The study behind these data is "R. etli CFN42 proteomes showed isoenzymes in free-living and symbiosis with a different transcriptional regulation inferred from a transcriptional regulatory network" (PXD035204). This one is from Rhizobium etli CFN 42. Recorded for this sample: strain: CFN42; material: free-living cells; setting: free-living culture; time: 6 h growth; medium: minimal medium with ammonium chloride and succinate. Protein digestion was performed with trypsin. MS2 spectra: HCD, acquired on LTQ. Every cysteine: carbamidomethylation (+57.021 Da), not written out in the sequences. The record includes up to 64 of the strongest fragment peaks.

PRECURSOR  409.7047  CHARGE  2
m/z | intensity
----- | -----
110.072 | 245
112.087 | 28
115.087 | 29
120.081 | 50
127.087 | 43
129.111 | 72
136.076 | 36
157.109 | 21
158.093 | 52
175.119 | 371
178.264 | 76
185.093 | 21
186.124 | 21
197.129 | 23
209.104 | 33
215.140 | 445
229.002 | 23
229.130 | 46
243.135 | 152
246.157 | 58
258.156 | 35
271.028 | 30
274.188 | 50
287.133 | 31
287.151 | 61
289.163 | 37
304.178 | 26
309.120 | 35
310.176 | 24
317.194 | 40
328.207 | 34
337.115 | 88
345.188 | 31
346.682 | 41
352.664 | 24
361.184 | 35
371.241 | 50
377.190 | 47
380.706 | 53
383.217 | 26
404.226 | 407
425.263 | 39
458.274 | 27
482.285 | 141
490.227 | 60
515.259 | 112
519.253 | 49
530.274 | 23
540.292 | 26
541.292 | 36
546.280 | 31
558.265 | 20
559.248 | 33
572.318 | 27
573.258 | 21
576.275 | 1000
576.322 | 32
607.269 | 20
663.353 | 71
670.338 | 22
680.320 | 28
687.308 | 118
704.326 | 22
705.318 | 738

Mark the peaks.
576.275 (y6), 705.318 (y7), 215.140 (a2), 404.226 (y4), 175.119 (y1), 243.135 (b2), 687.308 (y7-18), 246.157 (y2), 158.093 (y1-17), 519.253 (y5), 229.130 (y2-17), 317.194 (y3), 559.248 (y6-17), 112.087 (immonium R-17), 157.109 (y1-18), 573.258 (b6), 558.265 (y6-18)

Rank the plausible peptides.
IEGDSAAR
Match confidence: near certain, 99%
Runners-up: none close

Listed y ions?
y1, y2, y3, y4, y5, y6 and y7.

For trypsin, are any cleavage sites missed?
None were missed.

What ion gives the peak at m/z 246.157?
m/z 246.157 is identified as y2, representing the last 2 residues (AR), charge 1+.

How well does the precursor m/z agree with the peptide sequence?
Theoretical m/z 409.7038; mass error +2.3 ppm.